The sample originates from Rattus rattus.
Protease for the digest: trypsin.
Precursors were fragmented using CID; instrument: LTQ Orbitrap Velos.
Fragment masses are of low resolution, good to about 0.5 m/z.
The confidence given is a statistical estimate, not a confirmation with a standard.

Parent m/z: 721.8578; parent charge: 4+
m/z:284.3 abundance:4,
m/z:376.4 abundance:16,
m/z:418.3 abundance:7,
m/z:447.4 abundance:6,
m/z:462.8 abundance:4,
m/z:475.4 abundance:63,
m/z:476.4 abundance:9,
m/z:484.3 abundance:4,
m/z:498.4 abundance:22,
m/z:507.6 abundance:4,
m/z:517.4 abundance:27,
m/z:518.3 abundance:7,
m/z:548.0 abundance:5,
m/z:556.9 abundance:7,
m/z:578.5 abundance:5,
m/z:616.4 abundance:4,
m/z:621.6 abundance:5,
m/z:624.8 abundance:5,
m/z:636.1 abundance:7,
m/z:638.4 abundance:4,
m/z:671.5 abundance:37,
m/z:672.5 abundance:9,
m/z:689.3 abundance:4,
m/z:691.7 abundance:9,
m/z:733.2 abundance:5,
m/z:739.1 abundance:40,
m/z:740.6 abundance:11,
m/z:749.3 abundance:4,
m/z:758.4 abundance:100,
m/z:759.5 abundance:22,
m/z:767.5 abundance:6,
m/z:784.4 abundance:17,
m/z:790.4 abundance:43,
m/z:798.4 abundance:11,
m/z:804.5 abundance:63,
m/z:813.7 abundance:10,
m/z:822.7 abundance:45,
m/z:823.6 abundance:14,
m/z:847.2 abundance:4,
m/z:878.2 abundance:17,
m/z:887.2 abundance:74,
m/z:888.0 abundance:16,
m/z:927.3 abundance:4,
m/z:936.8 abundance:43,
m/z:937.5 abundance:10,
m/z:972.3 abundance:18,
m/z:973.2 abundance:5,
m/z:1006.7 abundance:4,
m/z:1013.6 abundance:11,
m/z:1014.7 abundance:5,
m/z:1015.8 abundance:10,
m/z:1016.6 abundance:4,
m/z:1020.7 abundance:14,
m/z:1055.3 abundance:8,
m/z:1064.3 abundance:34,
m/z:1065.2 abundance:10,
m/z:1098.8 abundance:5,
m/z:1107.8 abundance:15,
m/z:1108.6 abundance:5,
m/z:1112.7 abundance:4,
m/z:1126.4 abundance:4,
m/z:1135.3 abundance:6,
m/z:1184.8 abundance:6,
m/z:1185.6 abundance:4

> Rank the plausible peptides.
[iTRAQ8plex]-AVPVSPSAVEEDEDEDGHTVVATAR [99%]

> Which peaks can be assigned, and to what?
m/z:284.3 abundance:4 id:?,
m/z:376.4 abundance:16 id:b1,
m/z:418.3 abundance:7 id:y4,
m/z:447.4 abundance:6 id:a2,
m/z:462.8 abundance:4 id:?,
m/z:475.4 abundance:63 id:b2,
m/z:476.4 abundance:9 id:b2 13C,
m/z:484.3 abundance:4 id:?,
m/z:498.4 abundance:22 id:?,
m/z:507.6 abundance:4 id:?,
m/z:517.4 abundance:27 id:y5,
m/z:518.3 abundance:7 id:y5 13C,
m/z:548.0 abundance:5 id:?,
m/z:556.9 abundance:7 id:?,
m/z:578.5 abundance:5 id:y11^2,
m/z:616.4 abundance:4 id:y6,
m/z:621.6 abundance:5 id:?,
m/z:624.8 abundance:5 id:?,
m/z:636.1 abundance:7 id:?,
m/z:638.4 abundance:4 id:?,
m/z:671.5 abundance:37 id:b4,
m/z:672.5 abundance:9 id:b4 13C,
m/z:689.3 abundance:4 id:?,
m/z:691.7 abundance:9 id:?,
m/z:733.2 abundance:5 id:?,
m/z:739.1 abundance:40 id:y21^3,
m/z:740.6 abundance:11 id:b5-H2O,
m/z:749.3 abundance:4 id:?,
m/z:758.4 abundance:100 id:?,
m/z:759.5 abundance:22 id:?,
m/z:767.5 abundance:6 id:?,
m/z:784.4 abundance:17 id:?,
m/z:790.4 abundance:43 id:?,
m/z:798.4 abundance:11 id:?,
m/z:804.5 abundance:63 id:y23^3,
m/z:813.7 abundance:10 id:?,
m/z:822.7 abundance:45 id:y15^2,
m/z:823.6 abundance:14 id:?,
m/z:847.2 abundance:4 id:?,
m/z:878.2 abundance:17 id:?,
m/z:887.2 abundance:74 id:y16^2,
m/z:888.0 abundance:16 id:?,
m/z:927.3 abundance:4 id:?,
m/z:936.8 abundance:43 id:y17^2,
m/z:937.5 abundance:10 id:?,
m/z:972.3 abundance:18 id:y18^2,
m/z:973.2 abundance:5 id:?,
m/z:1006.7 abundance:4 id:?,
m/z:1013.6 abundance:11 id:b8,
m/z:1014.7 abundance:5 id:b8 13C,
m/z:1015.8 abundance:10 id:y19^2,
m/z:1016.6 abundance:4 id:?,
m/z:1020.7 abundance:14 id:?,
m/z:1055.3 abundance:8 id:?,
m/z:1064.3 abundance:34 id:y20^2,
m/z:1065.2 abundance:10 id:?,
m/z:1098.8 abundance:5 id:?,
m/z:1107.8 abundance:15 id:y21^2,
m/z:1108.6 abundance:5 id:?,
m/z:1112.7 abundance:4 id:b9,
m/z:1126.4 abundance:4 id:?,
m/z:1135.3 abundance:6 id:?,
m/z:1184.8 abundance:6 id:b20^2,
m/z:1185.6 abundance:4 id:?